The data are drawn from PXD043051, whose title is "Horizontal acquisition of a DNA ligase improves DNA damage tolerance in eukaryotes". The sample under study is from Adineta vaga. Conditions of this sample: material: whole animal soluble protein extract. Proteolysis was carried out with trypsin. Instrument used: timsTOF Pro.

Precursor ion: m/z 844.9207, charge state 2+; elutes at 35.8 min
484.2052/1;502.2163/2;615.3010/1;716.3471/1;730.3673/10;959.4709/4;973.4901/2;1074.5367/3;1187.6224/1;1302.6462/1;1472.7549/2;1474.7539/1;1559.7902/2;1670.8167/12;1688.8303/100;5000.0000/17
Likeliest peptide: ESGIDITKDPQAMQR
Reliability: tentative
Not ruled out: ESGLDITKDPQAMQR, tentative
The I/L forms fit the peaks equally well.
Peak identities under the best match: 484.21 is b5-H2O, 502.22 is b5, 615.30 is b6, 716.35 is b7, 730.37 is y6, 959.47 is b9, 973.49 is y8, 1074.54 is y9, 1187.62 is y10, 1302.65 is y11, 1472.75 is y13, 1559.79 is y14, 1688.83 is prec